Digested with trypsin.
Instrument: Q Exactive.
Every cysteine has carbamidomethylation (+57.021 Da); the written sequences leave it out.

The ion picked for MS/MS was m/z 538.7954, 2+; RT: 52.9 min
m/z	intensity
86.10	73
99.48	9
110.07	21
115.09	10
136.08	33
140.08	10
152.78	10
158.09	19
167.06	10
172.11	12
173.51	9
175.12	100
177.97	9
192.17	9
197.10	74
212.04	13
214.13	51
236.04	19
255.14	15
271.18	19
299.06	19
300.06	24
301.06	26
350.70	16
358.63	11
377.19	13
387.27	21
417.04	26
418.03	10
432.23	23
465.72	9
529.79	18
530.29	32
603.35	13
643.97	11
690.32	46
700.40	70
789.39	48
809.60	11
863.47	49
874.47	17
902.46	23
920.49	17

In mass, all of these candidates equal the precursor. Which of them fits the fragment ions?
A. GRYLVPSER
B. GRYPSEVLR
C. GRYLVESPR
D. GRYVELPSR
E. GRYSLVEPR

B fits best.

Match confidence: very high, 99%
Ions assigned:
* 175.12 = y1
* 387.27 = y3
* 603.35 = y5
* 700.40 = y6
* 350.70 = y6^2
* 432.23 = y7^2
* 214.13 = b2
* 377.19 = b3
* 690.32 = b6
* 789.39 = b7
* 158.09 = y1-NH3
* 271.18 = y2-NH3
* 197.10 = b2-NH3
* 529.79 = precursor-H2O^2
* 86.10 = imm. L/I
* 136.08 = imm. Y